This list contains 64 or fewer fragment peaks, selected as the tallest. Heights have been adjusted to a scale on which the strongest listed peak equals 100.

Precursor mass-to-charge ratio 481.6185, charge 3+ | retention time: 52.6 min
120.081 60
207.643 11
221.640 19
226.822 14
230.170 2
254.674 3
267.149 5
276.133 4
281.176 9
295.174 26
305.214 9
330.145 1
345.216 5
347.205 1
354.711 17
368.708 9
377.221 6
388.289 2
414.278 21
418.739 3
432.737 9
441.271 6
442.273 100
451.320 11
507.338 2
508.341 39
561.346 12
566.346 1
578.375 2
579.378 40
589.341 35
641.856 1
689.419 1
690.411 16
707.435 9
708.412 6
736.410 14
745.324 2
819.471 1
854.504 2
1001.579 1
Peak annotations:
- y1 +K(+304.21), 451.320
- y2 +G, 508.341
- y2^2+, 254.674
- y3 +A, 579.378
- y4 +Q, 707.435
- y5 +F, 854.504
- y6 +F, 1001.579
- b1 +(+304.21)-H, 442.273
- b1^2+, 221.640
- b2 +F, 589.341
- b2^2+, 295.174
- b3 +F, 736.410
- b3^2+, 368.708
- b4^2+ +Q, 432.737
- y4-NH3, 690.411
- a1, 414.278
- a2, 561.346
- a3, 708.412
- internal FQ, 276.133
- imm(F), 120.081
- whole tag, 305.214
Candidates, best first:
1. (+304.21)-HFFQAGK(+304.21) [99%]
Modified residues: a TMTpro tag on the N-terminus and a TMTpro tag on K7; Explained intensity: 83%; Protein: Nicotinate-nucleotide adenylyltransferase (Bd2547, Q6MK64); Order taken from the database: none

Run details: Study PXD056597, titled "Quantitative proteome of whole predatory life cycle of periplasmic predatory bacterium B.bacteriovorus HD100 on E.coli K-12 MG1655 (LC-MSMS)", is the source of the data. The sample originates from Bdellovibrio bacteriovorus HD100. Experimental condition: strain: HD100 and K-12 MG1655; material: cell pellet; genotype: wild type; medium: Ca/HEPES buffer. The digesting enzyme was trypsin. Analysis was carried out on Orbitrap Fusion Lumos.